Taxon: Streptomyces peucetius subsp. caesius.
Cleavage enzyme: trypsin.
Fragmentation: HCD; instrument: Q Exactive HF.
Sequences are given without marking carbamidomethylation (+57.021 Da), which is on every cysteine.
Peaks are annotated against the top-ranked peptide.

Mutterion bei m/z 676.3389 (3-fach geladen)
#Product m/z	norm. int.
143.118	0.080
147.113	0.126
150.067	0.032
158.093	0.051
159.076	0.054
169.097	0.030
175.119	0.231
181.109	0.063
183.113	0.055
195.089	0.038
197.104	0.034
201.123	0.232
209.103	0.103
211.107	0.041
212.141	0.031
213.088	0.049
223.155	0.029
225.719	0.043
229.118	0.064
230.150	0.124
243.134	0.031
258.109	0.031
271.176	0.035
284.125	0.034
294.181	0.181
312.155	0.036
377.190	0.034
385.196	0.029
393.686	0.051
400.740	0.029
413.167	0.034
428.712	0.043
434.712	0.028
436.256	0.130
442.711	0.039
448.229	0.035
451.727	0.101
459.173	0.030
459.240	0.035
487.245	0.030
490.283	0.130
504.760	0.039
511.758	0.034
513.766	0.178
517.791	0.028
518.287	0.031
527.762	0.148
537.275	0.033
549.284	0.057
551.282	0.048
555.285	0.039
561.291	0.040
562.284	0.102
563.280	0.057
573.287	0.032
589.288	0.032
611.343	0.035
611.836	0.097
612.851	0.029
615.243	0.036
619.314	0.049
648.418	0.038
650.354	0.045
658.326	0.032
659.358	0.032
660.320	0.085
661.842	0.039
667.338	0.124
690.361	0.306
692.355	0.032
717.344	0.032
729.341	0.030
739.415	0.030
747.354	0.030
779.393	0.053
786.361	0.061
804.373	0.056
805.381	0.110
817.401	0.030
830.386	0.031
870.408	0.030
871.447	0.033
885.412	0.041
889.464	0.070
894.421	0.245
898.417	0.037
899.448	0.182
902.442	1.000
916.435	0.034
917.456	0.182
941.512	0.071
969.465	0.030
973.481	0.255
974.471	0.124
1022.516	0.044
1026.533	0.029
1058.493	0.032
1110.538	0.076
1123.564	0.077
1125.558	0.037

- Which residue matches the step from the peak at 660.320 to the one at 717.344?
  Observed 57.024, residue mass 57.021, matched to glycine (G).

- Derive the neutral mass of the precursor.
  2025.995 Da, which is the difference m/z − 1.00728 multiplied by 3.

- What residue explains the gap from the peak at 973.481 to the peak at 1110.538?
  The gap is 137.057, which matches histidine (H), residue mass 137.059.

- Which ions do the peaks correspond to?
  902.442 (y8); 690.361 (y6); 973.481 (y9); 201.123 (internal LS); 175.119 (y1); 899.448 (b10-H2O); 917.456 (b10); 527.762 (b11++); 490.283 (y4); 230.150 (a3); 805.381 (y7); 209.103 (internal HA); 451.727 (y8++); 660.320 (b7); 143.118 (a2); 1110.538 (y10); 889.464 (a10); 181.109 (internal HA-CO); 786.361 (b9-H2O); 563.280 (b12++); 804.373 (b9); 183.113 (internal LS-H2O); 779.393 (y15-H2O++); 393.686 (b9-H2O++); 158.093 (y1-NH3); 619.314 (y5); 213.088 (internal PD); 885.412 (y17++); 561.291 (a6); 442.711 (y8-H2O++); 195.089 (internal HG); 1125.558 (b12); 615.243 (internal PDAEMA); 459.240 (b10++); 271.176 (y2-NH3); 377.190 (b4-H2O); 413.167 (internal PDAE); 284.125 (internal APD); 589.288 (b6); 717.344 (b8); 487.245 (y9++); 169.097 (internal AP); 870.408 (b18++)

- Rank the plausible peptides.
  GLSHGHAGSLHAPDAEMALR (99%)

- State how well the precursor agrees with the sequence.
  From the calculated m/z, 676.3340, an error of +7.2 ppm follows.

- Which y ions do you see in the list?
  y1, y4, y5, y6, y7, y8, y9, y10 and y17.

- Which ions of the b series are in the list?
  b6, b7, b8, b9, b10, b11, b12 and b18.